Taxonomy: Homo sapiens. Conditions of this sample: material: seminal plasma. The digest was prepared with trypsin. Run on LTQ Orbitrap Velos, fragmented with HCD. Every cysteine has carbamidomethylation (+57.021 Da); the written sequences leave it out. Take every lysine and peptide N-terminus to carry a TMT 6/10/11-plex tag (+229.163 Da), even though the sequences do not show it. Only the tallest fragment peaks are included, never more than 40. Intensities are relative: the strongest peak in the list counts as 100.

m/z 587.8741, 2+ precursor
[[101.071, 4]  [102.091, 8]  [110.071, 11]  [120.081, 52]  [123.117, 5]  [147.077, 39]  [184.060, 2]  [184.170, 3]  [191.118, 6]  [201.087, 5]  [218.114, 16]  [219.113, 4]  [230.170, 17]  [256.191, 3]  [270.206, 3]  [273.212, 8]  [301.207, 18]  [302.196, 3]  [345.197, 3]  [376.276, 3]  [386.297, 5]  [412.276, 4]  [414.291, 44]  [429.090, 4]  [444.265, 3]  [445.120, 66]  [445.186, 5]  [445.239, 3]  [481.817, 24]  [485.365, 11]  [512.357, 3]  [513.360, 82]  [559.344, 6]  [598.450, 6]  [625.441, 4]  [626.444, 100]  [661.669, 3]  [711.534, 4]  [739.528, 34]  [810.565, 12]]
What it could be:
* ALVLIAFAQ (high)
Precursor mass error: +1.0 ppm
Intensity explained: 74%
Bonds covered: 8 of 8
Taxon: Homo sapiens
Order not shown by the fragments: none
Peak annotations: b4+ at 626.44, b3+ at 513.36, immonium F at 120.08, b2+ at 414.29, y1+ at 147.08, b5+ at 739.53, b1+ at 301.21, whole tag at 230.17, y2+ at 218.11, b6+ at 810.57, a3+ at 485.37, a1+ at 273.21, AF-CO internal at 191.12, a4+ at 598.45, a2+ at 386.30, y2-NH3+ at 201.09, AF internal at 219.11, a5+ at 711.53, immonium Q at 101.07